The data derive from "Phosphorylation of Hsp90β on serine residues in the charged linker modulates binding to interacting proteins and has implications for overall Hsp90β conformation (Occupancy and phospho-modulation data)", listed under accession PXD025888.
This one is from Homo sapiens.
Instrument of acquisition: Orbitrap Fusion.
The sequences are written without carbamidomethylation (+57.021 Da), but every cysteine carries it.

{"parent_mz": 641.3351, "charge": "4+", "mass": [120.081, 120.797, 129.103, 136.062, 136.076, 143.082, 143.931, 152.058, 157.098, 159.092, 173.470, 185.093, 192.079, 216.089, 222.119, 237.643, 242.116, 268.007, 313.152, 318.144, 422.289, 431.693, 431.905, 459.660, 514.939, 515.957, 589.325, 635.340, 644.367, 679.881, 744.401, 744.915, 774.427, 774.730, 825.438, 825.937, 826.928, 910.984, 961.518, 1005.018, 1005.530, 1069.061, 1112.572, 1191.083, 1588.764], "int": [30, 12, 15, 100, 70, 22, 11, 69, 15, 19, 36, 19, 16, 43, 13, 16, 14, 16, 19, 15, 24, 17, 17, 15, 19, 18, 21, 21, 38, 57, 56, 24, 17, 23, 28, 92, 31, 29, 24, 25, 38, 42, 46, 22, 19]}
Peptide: unassigned